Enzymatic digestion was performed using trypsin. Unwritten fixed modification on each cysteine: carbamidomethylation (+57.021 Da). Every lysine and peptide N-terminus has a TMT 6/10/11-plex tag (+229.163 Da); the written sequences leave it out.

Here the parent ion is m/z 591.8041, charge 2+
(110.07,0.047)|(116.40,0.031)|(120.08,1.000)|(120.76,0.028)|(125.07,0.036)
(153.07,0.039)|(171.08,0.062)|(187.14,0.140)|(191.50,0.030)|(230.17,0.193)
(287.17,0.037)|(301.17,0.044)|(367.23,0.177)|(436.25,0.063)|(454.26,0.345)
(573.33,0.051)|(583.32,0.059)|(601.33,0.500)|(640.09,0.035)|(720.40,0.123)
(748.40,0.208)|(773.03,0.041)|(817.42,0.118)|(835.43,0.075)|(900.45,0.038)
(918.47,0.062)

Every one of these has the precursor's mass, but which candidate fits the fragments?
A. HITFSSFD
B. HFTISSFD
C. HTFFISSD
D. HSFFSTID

D - HSFFSTID.

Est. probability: 98%
Assignments:
F immonium: 120.08
b3: 601.33
b2: 454.26
b4: 748.40
intact tag: 230.17
b1: 367.23
a4: 720.40
b5-H2O: 817.42
b5: 835.43
b2-H2O: 436.25
b6-H2O: 918.47
b3-H2O: 583.32
a3: 573.33
H immonium: 110.07